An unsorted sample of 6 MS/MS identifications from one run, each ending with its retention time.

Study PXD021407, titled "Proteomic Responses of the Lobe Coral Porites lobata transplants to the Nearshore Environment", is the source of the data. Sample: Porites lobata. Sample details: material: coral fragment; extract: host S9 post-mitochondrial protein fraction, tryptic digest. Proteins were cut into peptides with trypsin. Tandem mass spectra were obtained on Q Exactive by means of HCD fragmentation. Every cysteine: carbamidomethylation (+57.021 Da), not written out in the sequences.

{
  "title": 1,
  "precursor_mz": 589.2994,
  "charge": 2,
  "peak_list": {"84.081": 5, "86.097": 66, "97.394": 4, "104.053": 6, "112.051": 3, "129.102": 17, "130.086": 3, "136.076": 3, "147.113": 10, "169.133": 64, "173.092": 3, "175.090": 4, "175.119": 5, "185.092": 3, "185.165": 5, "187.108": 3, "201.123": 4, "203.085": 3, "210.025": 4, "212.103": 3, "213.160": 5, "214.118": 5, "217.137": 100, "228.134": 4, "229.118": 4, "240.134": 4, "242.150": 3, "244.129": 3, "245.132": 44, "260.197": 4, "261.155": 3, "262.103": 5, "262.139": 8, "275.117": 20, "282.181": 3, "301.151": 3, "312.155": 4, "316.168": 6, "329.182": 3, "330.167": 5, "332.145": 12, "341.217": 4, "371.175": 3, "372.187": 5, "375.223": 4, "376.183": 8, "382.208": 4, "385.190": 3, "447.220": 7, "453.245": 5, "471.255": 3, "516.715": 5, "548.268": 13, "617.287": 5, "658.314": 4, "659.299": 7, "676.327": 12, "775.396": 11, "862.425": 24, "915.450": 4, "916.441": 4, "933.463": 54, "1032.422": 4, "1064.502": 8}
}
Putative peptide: IMASVQTANDK 0.99
Peak identities: 84.081: imm(K-17), 86.097: imm(L/I), 104.053: imm(M), 129.102: y1-18, 130.086: y1-17, 147.113: y1, 173.092: int. TA, 175.090: int. MA-28, 187.108: int. SV, 203.085: int. MA, 217.137: a2, 228.134: int. VQ, 244.129: y2-18, 245.132: b2, 262.139: y2, 301.151: int. QTA, 316.168: b3, 329.182: int. VQT, 376.183: y3, 385.190: b4-18, 447.220: y4, 548.268: y5, 658.314: y6-18, 659.299: y6-17, 676.327: y6, 775.396: y7, 862.425: y8, 915.450: y9-18, 933.463: y9, 1064.502: y10
RT: 27.9 min

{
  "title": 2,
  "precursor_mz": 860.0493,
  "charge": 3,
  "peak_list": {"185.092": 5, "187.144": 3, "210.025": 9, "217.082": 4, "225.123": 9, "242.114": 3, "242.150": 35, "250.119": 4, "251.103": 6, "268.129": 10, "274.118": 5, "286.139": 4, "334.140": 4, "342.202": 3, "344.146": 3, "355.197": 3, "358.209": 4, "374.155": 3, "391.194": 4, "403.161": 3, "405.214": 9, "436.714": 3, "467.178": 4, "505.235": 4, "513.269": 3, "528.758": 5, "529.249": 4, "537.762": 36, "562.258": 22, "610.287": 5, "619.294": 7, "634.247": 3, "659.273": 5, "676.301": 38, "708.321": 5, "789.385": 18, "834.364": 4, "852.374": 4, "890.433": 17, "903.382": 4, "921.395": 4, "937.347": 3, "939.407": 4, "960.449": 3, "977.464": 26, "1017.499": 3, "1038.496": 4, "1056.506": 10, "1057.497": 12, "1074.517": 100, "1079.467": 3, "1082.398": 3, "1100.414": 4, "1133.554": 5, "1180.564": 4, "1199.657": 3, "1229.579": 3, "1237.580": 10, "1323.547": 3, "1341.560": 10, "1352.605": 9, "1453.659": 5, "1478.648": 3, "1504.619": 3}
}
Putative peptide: LQYSTDGSSWTDYPSTLNGNTDR 0.99
Peak identities: 185.092: int. PS, 217.082: int. TD, 225.123: b2-17, 242.150: b2, 251.103: int. YS, 268.129: int. PST-18, 274.118: int. SW, 286.139: int. PST, 391.194: y3, 403.161: int. WTD, 405.214: b3, 436.714: y8-18^2, 467.178: int. YSTD, 505.235: y4, 513.269: int. PSTLN, 528.758: y10-18^2, 529.249: y10-17^2, 537.762: y10^2, 562.258: y5, 610.287: y11-18^2, 619.294: y11^2, 659.273: y6-17, 676.301: y6, 708.321: b6, 789.385: y7, 834.364: b8-18, 852.374: b8, 890.433: y8, 921.395: b9-18, 939.407: b9, 977.464: y9, 1056.506: y10-18, 1057.497: y10-17, 1074.517: y10, 1237.580: y11, 1323.547: b12-18, 1341.560: b12, 1352.605: y12, 1453.659: y13, 1504.619: b13
RT: 59.8 min

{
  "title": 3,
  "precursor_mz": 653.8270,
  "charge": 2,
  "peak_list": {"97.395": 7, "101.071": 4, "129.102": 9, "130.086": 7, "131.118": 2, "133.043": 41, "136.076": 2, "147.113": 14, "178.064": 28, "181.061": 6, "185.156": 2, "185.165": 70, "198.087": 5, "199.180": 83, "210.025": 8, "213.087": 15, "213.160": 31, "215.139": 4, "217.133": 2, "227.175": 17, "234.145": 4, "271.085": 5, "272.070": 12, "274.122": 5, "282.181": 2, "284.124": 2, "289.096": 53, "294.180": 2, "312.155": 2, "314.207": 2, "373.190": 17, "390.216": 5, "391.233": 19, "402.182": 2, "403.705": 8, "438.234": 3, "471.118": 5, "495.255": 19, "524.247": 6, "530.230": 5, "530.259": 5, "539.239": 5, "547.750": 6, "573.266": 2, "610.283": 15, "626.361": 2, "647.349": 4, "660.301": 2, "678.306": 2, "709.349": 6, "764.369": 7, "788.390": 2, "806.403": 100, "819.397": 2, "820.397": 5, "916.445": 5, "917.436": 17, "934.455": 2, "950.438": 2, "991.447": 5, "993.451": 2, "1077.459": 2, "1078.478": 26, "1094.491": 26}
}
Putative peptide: VICQPVDGGFSK 0.99
Peak identities: 101.071: imm(Q), 129.102: y1-18, 130.086: y1-17, 133.043: imm(C(cam)), 147.113: y1, 185.165: a2, 213.160: b2, 234.145: y2, 274.122: int. IC, 289.096: int. CQ, 312.155: int. PVD, 373.190: b3, 402.182: int. ICQ, 403.705: y8^2, 438.234: y4, 495.255: y5, 539.239: y10-17^2, 547.750: y10^2, 573.266: int. PVDGGF, 610.283: y6, 709.349: y7, 788.390: y8-18, 806.403: y8, 916.445: y9-18, 917.436: y9-17, 934.455: y9, 1077.459: y10-17, 1094.491: y10
RT: 40.2 min

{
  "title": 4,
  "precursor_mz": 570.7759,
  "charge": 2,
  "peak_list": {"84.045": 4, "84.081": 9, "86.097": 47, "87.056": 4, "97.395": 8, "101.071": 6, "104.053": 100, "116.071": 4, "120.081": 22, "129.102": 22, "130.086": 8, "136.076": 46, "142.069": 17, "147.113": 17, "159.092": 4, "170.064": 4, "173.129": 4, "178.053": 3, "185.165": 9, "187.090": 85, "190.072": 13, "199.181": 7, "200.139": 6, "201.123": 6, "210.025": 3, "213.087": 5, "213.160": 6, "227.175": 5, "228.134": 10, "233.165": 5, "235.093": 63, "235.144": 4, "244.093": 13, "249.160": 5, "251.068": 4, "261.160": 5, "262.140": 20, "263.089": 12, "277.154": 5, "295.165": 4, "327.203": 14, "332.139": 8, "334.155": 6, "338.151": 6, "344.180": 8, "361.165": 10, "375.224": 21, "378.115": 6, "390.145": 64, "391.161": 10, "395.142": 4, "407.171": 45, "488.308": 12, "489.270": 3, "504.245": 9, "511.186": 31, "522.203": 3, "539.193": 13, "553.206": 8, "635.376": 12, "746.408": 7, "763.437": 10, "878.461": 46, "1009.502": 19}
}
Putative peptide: MMDQFLLDK 0.99
Peak identities: 84.045: imm(Q-17), 84.081: imm(K-17), 86.097: imm(L/I), 101.071: imm(Q), 104.053: imm(M), 120.081: imm(F), 129.102: y1-18, 130.086: y1-17, 147.113: y1, 199.181: int. LL-28, 227.175: int. LL, 233.165: int. FL-28, 235.093: a2, 244.093: int. DQ, 261.160: int. FL, 262.140: y2, 263.089: b2, 375.224: y3, 378.115: b3, 391.161: int. DQF, 488.308: y4, 489.270: int. FLLD, 504.245: int. DQFL, 522.203: int. MDQF, 635.376: y5, 746.408: y6-17, 763.437: y6, 878.461: y7, 1009.502: y8
RT: 62.4 min

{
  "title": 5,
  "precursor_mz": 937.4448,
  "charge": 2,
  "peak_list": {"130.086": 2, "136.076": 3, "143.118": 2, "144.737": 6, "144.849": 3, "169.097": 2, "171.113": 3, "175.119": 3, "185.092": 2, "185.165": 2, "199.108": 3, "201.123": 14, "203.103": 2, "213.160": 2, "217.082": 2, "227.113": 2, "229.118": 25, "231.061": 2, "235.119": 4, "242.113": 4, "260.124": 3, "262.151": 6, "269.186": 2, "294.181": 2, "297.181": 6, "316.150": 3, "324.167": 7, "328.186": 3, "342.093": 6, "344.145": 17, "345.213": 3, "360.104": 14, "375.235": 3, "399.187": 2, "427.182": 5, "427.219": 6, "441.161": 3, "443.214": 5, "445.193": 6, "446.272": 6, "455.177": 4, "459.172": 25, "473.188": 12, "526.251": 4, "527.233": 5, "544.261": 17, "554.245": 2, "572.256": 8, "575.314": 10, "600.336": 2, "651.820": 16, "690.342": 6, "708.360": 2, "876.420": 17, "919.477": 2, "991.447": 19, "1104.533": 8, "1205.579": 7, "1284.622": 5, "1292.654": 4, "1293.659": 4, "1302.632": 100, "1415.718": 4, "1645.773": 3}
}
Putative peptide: VEDDLPTLDWDEALSR 0.99
Peak identities: 171.113: int. PT-28, 175.119: y1, 199.108: int. PT, 201.123: a2, 229.118: b2, 231.061: int. DD, 262.151: y2, 316.150: a3, 342.093: int. EDD-18, 344.145: b3, 360.104: int. EDD, 375.235: y3, 427.219: int. DLPT, 441.161: b4-18, 446.272: y4, 459.172: b4, 473.188: int. EDDL, 544.261: y9-17^2, 554.245: b5-18, 572.256: b5, 575.314: y5, 651.820: y11^2, 690.342: y6, 708.360: y12^2, 876.420: y7, 991.447: y8, 1104.533: y9, 1205.579: y10, 1284.622: y11-18, 1302.632: y11, 1415.718: y12, 1645.773: y14
RT: 76.8 min

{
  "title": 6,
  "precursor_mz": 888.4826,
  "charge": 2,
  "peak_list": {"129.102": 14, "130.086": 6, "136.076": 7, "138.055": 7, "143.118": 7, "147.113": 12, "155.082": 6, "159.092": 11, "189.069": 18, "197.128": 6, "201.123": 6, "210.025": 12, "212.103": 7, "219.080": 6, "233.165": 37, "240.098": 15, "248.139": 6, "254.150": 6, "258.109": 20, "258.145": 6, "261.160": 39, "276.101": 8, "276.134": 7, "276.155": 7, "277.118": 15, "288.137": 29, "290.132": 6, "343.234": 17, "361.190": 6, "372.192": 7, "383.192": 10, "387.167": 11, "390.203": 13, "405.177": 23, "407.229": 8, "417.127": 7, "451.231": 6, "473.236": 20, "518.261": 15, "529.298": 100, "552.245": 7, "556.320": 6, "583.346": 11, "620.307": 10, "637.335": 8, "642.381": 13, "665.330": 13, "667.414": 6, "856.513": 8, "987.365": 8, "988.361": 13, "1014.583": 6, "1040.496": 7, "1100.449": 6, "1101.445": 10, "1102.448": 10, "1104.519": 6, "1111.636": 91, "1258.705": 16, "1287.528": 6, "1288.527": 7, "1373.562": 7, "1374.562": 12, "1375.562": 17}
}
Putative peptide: LFEQFPSATLLPGVEK 0.99
Peak identities: 129.102: y1-18, 130.086: y1-17, 147.113: y1, 155.082: int. PG, 233.165: a2, 240.098: int. EQ-18, 248.139: int. QF-28, 254.150: int. PGV, 258.109: int. EQ, 258.145: y2-18, 261.160: b2, 276.134: int. QF, 276.155: y2, 277.118: int. FE, 372.192: b3-18, 383.192: int. PGVE, 387.167: int. FEQ-18, 390.203: b3, 405.177: int. FEQ, 518.261: b4, 529.298: y5, 552.245: int. FEQF, 556.320: y11^2, 583.346: int. PSATLL, 637.335: a5, 642.381: y6, 665.330: b5, 856.513: y8, 1014.583: y10, 1111.636: y11, 1258.705: y12
RT: 75.9 min